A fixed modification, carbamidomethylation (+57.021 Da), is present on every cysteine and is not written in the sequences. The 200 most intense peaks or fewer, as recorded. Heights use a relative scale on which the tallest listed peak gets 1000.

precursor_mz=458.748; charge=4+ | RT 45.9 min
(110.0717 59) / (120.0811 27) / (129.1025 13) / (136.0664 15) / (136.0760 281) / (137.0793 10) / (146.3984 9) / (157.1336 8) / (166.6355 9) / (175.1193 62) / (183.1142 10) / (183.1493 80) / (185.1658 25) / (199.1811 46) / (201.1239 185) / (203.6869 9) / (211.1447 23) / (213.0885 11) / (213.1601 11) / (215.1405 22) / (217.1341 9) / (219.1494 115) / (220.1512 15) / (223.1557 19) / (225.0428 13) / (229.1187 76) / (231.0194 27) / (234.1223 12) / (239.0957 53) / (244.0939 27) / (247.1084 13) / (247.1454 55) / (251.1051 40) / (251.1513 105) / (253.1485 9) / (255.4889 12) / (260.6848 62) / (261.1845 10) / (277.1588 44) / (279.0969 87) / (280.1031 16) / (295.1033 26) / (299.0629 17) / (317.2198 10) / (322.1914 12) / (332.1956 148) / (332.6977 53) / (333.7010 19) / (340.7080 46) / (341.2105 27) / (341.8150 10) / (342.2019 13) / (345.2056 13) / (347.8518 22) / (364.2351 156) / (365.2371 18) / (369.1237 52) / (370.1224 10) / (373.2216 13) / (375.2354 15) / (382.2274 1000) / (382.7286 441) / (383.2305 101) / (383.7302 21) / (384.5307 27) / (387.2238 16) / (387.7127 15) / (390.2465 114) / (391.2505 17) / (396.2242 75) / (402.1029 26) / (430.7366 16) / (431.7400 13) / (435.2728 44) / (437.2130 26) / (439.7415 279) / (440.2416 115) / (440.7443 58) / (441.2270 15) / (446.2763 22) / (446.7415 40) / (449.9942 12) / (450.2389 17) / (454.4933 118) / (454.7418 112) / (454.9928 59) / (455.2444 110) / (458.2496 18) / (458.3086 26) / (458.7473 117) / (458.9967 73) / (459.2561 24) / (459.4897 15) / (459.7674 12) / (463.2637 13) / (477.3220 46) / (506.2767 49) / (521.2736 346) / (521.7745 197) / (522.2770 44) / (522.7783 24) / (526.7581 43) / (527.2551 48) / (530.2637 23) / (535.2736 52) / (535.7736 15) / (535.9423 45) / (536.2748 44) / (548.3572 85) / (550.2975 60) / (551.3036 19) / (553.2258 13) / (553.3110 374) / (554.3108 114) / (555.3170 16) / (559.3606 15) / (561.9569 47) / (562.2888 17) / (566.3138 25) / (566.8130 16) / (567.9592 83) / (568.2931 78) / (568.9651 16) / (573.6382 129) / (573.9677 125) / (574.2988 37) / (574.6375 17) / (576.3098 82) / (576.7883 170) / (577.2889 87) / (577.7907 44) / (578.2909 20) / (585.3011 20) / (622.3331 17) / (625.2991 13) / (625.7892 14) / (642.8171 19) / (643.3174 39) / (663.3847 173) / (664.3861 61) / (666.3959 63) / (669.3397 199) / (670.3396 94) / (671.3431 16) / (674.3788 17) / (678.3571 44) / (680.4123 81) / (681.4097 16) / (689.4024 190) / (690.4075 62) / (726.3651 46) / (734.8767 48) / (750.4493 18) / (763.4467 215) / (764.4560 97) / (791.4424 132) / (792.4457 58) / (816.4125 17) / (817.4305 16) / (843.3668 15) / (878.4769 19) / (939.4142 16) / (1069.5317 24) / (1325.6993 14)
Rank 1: ILHLADQYDPLYSKR (confident)
Chemical formula: C84H130N22O24 | Calculated mass: 1830.9628 Da | Matched intensity: 72% | Bonds covered: 13 of 14 | Source protein: Volume-regulated anion channel subunit LRRC8B (LRRC8B, Q6P9F7) | Organism: Homo sapiens | Order not shown by the fragments: S13-K14
Identified fragments: 175.1193 (y(1)); 390.2465 (y(3)); 553.3110 (y(4)); 277.1588 (y(4)++); 666.3959 (y(5)); 763.4467 (y(6)); 382.2274 (y(6)++); 878.4769 (y(7)); 439.7415 (y(7)++); 521.2736 (y(8)++); 347.8518 (y(8)+++); 585.3011 (y(9)++); 642.8171 (y(10)++); 734.8767 (y(12)++); 535.9423 (y(13)+++); 573.6382 (y(14)+++); 364.2351 (b(3)); 477.3220 (b(4)); 548.3572 (b(5)); 663.3847 (b(6)); 332.1956 (b(6)++); 791.4424 (b(7)); 396.2242 (b(7)++); 1069.5317 (b(9)); 535.2736 (b(9)++); 373.2216 (y(3)-NH3); 430.7366 (y(7)-H2O++); 576.7883 (y(9)-NH3++); 726.3651 (y(12)-NH3++); 387.2238 (b(7)-H2O++); 387.7127 (b(7)-NH3++); 526.7581 (b(9)-NH3++); 199.1811 (a(2)); 454.4933 (parent-NH3++++); 458.7473 (parent++++); 183.1493 (int. PL-CO); 211.1447 (int. PL); 213.0885 (int. DP); 223.1557 (int. LH-CO); 244.0939 (int. DQ); 251.1051 (int. YS); 251.1513 (int. LH); 279.0969 (int. YD); 435.2728 (int. LHLA); 437.2130 (int. HLAD); 110.0717 (immonium H); 136.0760 (immonium Y); 137.0793 (immonium Y 13C); 280.1031 (int. YD 13C); 332.6977 (b(6)++ 13C); 365.2371 (b(3) 13C); 382.7286 (y(6)++ 13C); 383.2305 (y(6)++ 13C2); 383.7302 (y(6)++ 13C3); 391.2505 (y(3) 13C); 440.2416 (y(7)++ 13C); 440.7443 (y(7)++ 13C2); 454.7418 (parent-NH3++++ 13C); 454.9928 (parent-NH3++++ 13C2); 455.2444 (parent-NH3++++ 13C3); 458.9967 (parent++++ 13C); 521.7745 (y(8)++ 13C); 522.2770 (y(8)++ 13C2); 522.7783 (y(8)++ 13C3); 527.2551 (b(9)-NH3++ 13C); 535.7736 (b(9)++ 13C); 536.2748 (y(13)+++ 13C); 554.3108 (y(4) 13C); 555.3170 (y(4) 13C2); 573.9677 (y(14)+++ 13C); 574.2988 (y(14)+++ 13C2); 574.6375 (y(14)+++ 13C3); 577.2889 (y(9)-NH3++ 13C); 577.7907 (y(9)-NH3++ 13C2); 578.2909 (y(9)-NH3++ 13C3); 664.3861 (b(6) 13C); 764.4560 (y(6) 13C); 792.4457 (b(7) 13C)

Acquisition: The sample originates from Homo sapiens. Fragmentation method: HCD.